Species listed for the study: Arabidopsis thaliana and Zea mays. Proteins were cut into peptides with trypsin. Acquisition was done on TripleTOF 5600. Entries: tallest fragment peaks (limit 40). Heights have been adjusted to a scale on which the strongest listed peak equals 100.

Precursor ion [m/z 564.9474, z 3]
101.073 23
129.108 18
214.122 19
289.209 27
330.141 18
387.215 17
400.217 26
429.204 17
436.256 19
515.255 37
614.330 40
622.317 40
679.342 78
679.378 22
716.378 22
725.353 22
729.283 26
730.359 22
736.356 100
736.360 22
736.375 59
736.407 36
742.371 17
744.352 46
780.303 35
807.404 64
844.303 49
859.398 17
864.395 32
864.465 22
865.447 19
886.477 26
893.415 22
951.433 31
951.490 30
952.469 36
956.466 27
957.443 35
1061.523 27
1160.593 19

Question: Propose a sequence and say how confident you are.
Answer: GKDDVVQSGAGGGEFAAK, 0.99

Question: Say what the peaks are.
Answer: 679.342 y7, 807.404 y9, 622.317 y6, 614.330 b6, 515.255 b5, 957.443 b10, 864.395 y10, 951.433 y11, 1061.523 y12-18, 101.073 immonium Q, 725.353 b7-17, 736.360 y8, 436.256 y4, 1160.593 y13-18, 742.371 b7

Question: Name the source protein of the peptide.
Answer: Aquaporin PIP2-2 (PIP2-2, Q9ATM8, Zea mays), residues 2 to 19; it is shared, with other genes numbering 1.

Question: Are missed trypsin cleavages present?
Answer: Number missed: 1, directly after K2.

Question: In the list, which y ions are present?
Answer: y4, y6, y7, y8, y9, y10 and y11.

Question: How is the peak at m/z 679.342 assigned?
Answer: Peak at m/z 679.342, assigned y7: the last 7 residues (GGEFAAK), charge 1+.